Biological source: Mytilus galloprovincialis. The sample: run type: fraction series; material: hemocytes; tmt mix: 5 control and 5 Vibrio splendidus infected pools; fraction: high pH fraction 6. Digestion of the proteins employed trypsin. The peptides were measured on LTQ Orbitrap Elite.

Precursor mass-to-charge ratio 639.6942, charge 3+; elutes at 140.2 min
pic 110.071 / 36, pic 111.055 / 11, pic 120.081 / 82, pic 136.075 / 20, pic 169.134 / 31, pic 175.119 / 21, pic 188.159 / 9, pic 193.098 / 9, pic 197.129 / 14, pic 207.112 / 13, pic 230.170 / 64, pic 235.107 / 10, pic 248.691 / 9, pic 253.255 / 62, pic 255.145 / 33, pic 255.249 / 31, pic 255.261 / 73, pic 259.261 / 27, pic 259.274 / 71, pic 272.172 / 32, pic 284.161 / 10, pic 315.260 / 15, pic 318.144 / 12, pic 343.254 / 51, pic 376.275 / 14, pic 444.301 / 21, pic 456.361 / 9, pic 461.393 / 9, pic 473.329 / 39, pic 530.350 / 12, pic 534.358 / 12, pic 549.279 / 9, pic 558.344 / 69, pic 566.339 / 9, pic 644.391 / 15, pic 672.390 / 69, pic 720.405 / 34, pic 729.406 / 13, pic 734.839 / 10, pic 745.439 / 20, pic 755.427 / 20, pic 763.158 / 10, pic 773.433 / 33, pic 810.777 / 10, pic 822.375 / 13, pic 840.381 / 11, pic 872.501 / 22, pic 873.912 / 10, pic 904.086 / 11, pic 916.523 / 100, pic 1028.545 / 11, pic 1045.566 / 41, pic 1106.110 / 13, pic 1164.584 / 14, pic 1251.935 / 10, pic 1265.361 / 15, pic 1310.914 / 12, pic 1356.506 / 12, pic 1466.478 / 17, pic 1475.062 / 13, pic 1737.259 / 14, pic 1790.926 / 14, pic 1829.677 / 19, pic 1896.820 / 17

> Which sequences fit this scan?
* (tmt)-LTNNTVEPVSFTLPR: 99%

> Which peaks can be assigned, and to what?
175.119,y1
272.172,y2
720.405,y6
916.523,y8
1045.566,y9
343.254,b1
444.301,b2
558.344,b3
672.390,b4
773.433,b5
872.501,b6
255.145,y2-NH3
1028.545,y9-NH3
755.427,b5-H2O
315.260,a1
530.350,a3
644.391,a4
745.439,a5
169.134,int(PV-CO)
197.129,int(PV)
207.112,int(SF-CO)
235.107,int(SF)
284.161,int(PVS)
120.081,imm(F)
230.170,whole tag

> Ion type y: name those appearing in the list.
y1, y2, y6, y8 and y9.

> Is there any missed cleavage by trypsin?
There are none.